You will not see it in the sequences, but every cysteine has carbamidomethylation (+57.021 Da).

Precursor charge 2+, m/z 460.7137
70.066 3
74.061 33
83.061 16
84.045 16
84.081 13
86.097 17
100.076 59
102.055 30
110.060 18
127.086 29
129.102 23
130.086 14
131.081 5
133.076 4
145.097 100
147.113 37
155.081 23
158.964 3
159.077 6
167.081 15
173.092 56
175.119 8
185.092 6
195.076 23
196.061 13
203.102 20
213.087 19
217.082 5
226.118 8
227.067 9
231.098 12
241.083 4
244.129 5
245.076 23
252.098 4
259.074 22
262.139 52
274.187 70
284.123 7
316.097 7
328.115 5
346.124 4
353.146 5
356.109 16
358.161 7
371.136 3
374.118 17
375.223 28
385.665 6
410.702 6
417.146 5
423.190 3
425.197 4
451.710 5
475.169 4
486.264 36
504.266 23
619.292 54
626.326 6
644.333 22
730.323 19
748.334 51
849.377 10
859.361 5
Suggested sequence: ATEDELDK
Reliability: 99%
Next best: n/a
Modified residues: none
Formula: C37H61N9O18
Monoisotopic mass: 919.4135 Da
Precursor mass error: -0.7 ppm
Explained intensity: 65%
Bonds covered: 7 of 7
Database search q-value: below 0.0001
Observed mass: 919.413 Da
Peak annotations:
- 147.113: y1
- 262.139: y2
- 375.223: y3
- 504.266: y4
- 619.292: y5
- 748.334: y6
- 849.377: y7
- 425.197: y7^2
- 173.092: b2
- 129.102: y1-18
- 130.086: y1-17
- 244.129: y2-18
- 730.323: y6-18
- 155.081: b2-18
- 284.123: b3-18
- 145.097: a2
- 451.710: parent-18^2
- 203.102: int(TE-28)
- 213.087: int(TE-18)
- 217.082: int(ED-28)
- 227.067: int(ED-18)
- 231.098: int(TE)
- 245.076: int(ED)
- 328.115: int(TED-18)
- 346.124: int(TED)
- 356.109: int(EDE-18)
- 358.161: int(DEL)
- 374.118: int(EDE)
- 475.169: int(TEDE)
- 74.061: immonium T
- 84.045: immonium E-18
- 84.081: immonium K-17
- 86.097: immonium L/I
- 102.055: immonium E

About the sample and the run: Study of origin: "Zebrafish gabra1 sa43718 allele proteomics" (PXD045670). The biological material was derived from Danio rerio. Sample details: material: whole brain homogenate. The enzyme used for digestion was trypsin. Data acquired on Q Exactive.